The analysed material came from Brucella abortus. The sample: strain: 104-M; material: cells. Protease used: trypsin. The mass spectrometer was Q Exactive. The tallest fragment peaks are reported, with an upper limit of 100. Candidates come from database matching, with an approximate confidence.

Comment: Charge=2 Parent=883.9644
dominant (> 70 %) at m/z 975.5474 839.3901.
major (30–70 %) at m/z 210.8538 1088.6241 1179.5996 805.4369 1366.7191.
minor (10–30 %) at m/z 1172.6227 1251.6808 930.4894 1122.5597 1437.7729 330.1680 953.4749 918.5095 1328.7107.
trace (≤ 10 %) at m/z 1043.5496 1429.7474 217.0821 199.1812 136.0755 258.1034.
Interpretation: TDIADYLGLTIETVSR
Chance of being right: 0.99
PTMs: none | Molecular formula: C77H127N19O28 | Error: +2.5 ppm | Share of listed intensity explained: 50% | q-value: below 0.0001 | Taxon: Brucella abortus | Observed mass: 1765.914 Da
Matched peaks: 975.5474 -> y9, 1088.6241 -> y10, 805.4369 -> y7, 1366.7191 -> y12, 1251.6808 -> y11, 1437.7729 -> y13, 330.1680 -> b3, 918.5095 -> y8, 217.0821 -> b2, 136.0755 -> imm(Y)